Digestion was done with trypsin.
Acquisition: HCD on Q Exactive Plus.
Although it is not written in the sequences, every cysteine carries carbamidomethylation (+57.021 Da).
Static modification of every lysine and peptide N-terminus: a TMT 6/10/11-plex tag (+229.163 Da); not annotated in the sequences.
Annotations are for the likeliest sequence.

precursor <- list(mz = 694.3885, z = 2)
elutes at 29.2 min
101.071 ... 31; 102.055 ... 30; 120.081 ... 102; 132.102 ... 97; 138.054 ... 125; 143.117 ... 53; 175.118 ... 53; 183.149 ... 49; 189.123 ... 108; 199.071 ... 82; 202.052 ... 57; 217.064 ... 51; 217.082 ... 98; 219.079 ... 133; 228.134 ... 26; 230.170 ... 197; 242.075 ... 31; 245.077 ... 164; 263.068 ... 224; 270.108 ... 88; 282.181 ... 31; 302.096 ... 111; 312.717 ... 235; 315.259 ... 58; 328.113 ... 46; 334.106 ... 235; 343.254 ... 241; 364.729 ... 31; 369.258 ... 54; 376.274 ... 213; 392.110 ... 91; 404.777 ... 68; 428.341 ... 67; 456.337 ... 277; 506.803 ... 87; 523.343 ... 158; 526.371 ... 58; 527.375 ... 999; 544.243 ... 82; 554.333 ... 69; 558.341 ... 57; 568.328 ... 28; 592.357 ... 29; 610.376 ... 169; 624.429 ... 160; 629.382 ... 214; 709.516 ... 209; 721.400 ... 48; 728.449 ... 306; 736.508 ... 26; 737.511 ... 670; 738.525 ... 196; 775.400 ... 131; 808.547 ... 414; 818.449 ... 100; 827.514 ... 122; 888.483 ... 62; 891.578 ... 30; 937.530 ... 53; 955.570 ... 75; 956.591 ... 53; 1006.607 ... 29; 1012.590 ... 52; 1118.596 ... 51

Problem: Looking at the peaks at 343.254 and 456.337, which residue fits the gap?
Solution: Gap 113.083: leucine or isoleucine (L/I), residue mass 113.084.

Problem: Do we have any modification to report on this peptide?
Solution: Yes. To report: oxidation on M7.

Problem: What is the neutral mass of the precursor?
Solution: From (m/z − 1.00728) × 2 we get 1386.762 Da.

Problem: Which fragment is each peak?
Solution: imm E (102.06), y1 (132.10), y2 (189.12), intact tag (230.17), internal IAP (282.18), internal DEG (302.10), a1 (315.26), internal AM[Oxidation]D (334.11), b1 (343.25), internal M[Oxidation]DE (392.11), a2 (428.34), b2 (456.34), b3 (527.38), internal PIAM[Oxidation]D (544.24), b4 (624.43), a5 (709.52), b5 (737.51), b6 (808.55), b8-CH4SO (1006.61)

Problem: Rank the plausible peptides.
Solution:
* LIAPIAM[Oxidation]DEGL, probability 99%